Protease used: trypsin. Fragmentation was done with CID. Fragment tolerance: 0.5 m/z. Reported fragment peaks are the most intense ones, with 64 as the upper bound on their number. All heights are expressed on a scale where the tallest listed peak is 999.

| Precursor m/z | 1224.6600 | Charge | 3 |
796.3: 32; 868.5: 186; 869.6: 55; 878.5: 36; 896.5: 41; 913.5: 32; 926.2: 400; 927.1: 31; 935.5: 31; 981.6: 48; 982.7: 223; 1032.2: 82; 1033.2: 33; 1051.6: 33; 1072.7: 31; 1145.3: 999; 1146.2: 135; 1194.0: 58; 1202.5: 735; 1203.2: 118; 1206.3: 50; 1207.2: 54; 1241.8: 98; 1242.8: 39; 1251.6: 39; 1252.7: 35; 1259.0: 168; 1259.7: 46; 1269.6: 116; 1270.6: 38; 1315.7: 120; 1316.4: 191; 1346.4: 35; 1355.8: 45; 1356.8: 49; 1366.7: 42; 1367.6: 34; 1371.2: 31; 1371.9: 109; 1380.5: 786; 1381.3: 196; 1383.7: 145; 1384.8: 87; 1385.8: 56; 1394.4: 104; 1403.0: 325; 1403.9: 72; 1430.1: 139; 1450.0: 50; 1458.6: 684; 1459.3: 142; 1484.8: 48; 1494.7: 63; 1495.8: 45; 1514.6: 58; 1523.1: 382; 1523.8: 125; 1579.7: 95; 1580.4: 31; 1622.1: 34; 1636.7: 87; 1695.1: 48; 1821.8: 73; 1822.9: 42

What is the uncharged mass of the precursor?
3670.958 Da, which is the difference m/z − 1.00728 multiplied by 3.

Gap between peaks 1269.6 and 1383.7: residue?
The spacing comes out at 114.1. That corresponds to asparagine (N), residue mass 114.0.

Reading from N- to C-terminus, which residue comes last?
The residue is lysine (K).

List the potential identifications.
* TVAENLEGVENLNPEVIRPIENPYLPNGGIAVLK (confidence 99%)

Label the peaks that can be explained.
868.5 y9; 981.6 y10; 1241.8 y12; 1355.8 y13; 1484.8 y14; 1695.1 y16; 926.2 y17++; 982.7 y18++; 1032.2 y19++; 1145.3 y21++; 1202.5 y22++; 1259.0 y23++; 1315.7 y24++; 1380.5 y25++; 1430.1 y26++; 1458.6 y27++; 1523.1 y28++; 1579.7 y29++; 1636.7 y30++; 913.5 b9; 1269.6 b12; 1383.7 b13; 1821.8 b17; 1346.4 b24++; 1403.0 b25++; 1622.1 b30++; 896.5 b9-NH3; 1251.6 b12-H2O; 1366.7 b13-NH3; 869.6 y9 isotope; 1242.8 y12 isotope; 1252.7 b12-H2O isotope; 1270.6 b12 isotope; 1367.6 b13-NH3 isotope; 1384.8 b13 isotope; 1822.9 b17 isotope

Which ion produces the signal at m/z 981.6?
m/z 981.6 is assigned as y10, that is, the last 10 residues (LPNGGIAVLK), charge 1+.

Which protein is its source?
Dihydroxy-acid dehydratase (ilvD, A0A1M5PMW5, Butyrivibrio fibrisolvens), residues 344 to 377.